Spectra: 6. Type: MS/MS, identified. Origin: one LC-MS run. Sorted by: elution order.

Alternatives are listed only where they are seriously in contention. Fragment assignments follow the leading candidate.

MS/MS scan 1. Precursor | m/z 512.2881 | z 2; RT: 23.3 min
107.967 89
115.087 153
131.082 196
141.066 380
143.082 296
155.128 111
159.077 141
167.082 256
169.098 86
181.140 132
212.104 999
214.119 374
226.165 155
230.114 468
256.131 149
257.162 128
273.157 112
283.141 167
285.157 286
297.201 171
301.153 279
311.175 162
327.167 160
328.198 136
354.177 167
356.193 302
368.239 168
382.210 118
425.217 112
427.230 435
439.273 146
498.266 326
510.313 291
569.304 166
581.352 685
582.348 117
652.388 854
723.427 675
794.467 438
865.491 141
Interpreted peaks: y1 = 155.128, y2 = 226.165, y3 = 297.201, y4 = 368.239, y5 = 439.273, y6 = 510.313, y7 = 581.352, y8 = 652.388, y9 = 723.427, y10 = 794.467, b2 = 159.077, b3 = 230.114, b4 = 301.153, b2-H2O = 141.066, b3-H2O = 212.104, b4-H2O = 283.141, b5-H2O = 354.177, b6-H2O = 425.217, a2 = 131.082, a4 = 273.157, int. AA-CO = 115.087, int. AA = 143.082, int. AAA = 214.119, int. AAAA = 285.157
Candidate peptides:
  GTAAAAAAAAAAK[Label:13C(6)15N(2)] 99%
Modifications: a heavy SILAC label on K13; Elemental formula: C36[13C]6H74N12[15N]2O15; Calculated mass: 1022.5600 Da; Taxon: Homo sapiens; Residues the ladder does not order: G1-T2

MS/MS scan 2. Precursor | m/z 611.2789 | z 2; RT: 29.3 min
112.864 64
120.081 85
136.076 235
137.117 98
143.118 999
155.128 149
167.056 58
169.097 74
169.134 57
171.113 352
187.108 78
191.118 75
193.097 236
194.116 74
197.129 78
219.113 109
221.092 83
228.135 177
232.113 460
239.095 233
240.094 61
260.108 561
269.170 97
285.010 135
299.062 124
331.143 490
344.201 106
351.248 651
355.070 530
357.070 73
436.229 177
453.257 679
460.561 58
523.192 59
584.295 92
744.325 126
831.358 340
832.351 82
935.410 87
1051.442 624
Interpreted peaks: y1 = 155.128, y2 = 269.170, y4 = 453.257, y5 = 584.295, y6 = 744.325, y7 = 831.358, y9 = 1051.442, b2 = 171.113, b3 = 228.135, y1-H2O = 137.117, y4-NH3 = 436.229, a2 = 143.118, int. GY-CO = 193.097, int. GY = 221.092, imm Y = 136.076
Candidate peptides:
  AVGYSC[Carbamidomethyl]MPSNK[Label:13C(6)15N(2)] 99%
Modifications: carbamidomethylation on C6 and a heavy SILAC label on K11; Elemental formula: C44[13C]6H80N12[15N]2O17S2; Calculated mass: 1220.5409 Da; Taxon: Homo sapiens; Residues the ladder does not order: A1-V2, P8-S9

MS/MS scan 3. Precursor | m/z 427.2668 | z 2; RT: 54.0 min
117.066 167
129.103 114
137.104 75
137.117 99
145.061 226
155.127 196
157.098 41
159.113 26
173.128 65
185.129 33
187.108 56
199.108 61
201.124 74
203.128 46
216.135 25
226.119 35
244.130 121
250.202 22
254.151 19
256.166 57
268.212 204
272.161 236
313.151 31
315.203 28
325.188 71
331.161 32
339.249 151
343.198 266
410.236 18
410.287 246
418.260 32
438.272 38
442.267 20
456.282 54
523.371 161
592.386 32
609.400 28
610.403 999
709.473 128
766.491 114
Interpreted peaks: y1 = 155.127, y2 = 268.212, y3 = 339.249, y4 = 410.287, y5 = 523.371, y6 = 610.403, y7 = 709.473, y8 = 766.491, b2 = 145.061, b3 = 244.130, b4 = 331.161, y1-H2O = 137.117, y2-H2O = 250.202, y6-H2O = 592.386, b3-H2O = 226.119, b4-H2O = 313.151, a2 = 117.066, a3 = 216.135, precursor-H2O++ = 418.260, int. GV-CO = 129.103, int. GV = 157.098, int. VS-CO = 159.113, int. SL-CO = 173.128, int. LA = 185.129, int. VS = 187.108, int. SL = 201.124, int. SLA-H2O = 254.151, int. LAA = 256.166, int. SLA = 272.161, int. SLAA = 343.198
Candidate peptides:
  SGVSLAALK[Label:13C(6)15N(2)] 99%
Modifications: a heavy SILAC label on K9; Elemental formula: C31[13C]6H68N8[15N]2O12; Calculated mass: 852.5160 Da; Residues the ladder does not order: none

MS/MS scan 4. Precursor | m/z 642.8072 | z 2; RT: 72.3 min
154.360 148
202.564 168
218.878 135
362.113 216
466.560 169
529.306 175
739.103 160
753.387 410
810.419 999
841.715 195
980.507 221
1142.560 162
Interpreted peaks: y9 = 753.387, y10 = 810.419, y12 = 980.507, b4 = 362.113
Candidate peptides:
  GSC[Carbamidomethyl]GIGGGIGGGSSR[Label:13C(6)] 90%
Modifications: carbamidomethylation on C3 and a heavy SILAC label on R15; Elemental formula: C42[13C]6H83N19O20S; Calculated mass: 1283.5984 Da; Residues the ladder does not order: G1-C3, G7-R15

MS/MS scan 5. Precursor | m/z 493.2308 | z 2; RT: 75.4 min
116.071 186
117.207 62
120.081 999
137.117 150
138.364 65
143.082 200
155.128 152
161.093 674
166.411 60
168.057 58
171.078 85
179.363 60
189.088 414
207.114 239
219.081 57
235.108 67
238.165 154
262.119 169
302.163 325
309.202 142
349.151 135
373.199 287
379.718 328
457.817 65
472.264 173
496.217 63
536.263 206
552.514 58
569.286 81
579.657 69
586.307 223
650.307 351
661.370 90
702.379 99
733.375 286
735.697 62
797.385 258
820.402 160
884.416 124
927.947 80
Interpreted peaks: y1 = 155.128, y2 = 302.163, y3 = 373.199, y4 = 536.263, y5 = 650.307, y6 = 797.385, y7 = 884.416, b2 = 189.088, y1-H2O = 137.117, y2-CH4SO = 238.165, y3-CH4SO = 309.202, y4-CH4SO = 472.264, y5-CH4SO = 586.307, y6-CH4SO = 733.375, b2-H2O = 171.078, a2 = 161.093, int. SF-CO = 207.114, int. AM[Oxidation] = 219.081, int. SF = 235.108, int. FN = 262.119, int. SFN = 349.151, int. FNYA = 496.217, imm F = 120.081
Candidate peptides:
  TSFNYAM[Oxidation]K[Label:13C(6)15N(2)] 99%
Modifications: oxidation on M7 and a heavy SILAC label on K8; Elemental formula: C37[13C]6H64N8[15N]2O14S; Calculated mass: 984.4466 Da; Taxon: Homo sapiens; Residues the ladder does not order: none

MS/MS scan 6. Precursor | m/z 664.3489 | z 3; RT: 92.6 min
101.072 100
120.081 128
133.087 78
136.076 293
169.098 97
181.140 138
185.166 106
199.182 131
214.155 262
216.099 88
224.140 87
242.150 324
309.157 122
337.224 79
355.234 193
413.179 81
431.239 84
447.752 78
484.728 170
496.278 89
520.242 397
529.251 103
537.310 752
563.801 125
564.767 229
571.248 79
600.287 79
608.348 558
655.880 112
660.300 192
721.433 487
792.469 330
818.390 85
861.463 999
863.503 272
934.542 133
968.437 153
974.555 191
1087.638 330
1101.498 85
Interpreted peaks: y1 = 181.140, y5 = 537.310, y6 = 608.348, y7 = 721.433, y8 = 792.469, y9 = 863.503, y10 = 934.542, b3 = 216.099, b9 = 660.300, b6-H2O = 413.179, b8-H2O = 571.248, b13-H2O = 968.437
Candidate peptides:
  SGASGASAAPAASAAAALAPSATR[Label:13C(6)] 90%
Modifications: a heavy SILAC label on R24; Elemental formula: C75[13C]6H137N27O31; Calculated mass: 1990.0175 Da; Taxon: Homo sapiens; Residues the ladder does not order: S1-A3, S4-A9, P10-A14, P20-T23

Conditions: The sample was sourced from Homo sapiens. Sample conditions: strain: SNU-5; material: cells; health: stomach cancer; fraction: fraction 7. Digestion: trypsin. Mass spectrometer Q Exactive, fragmentation HCD.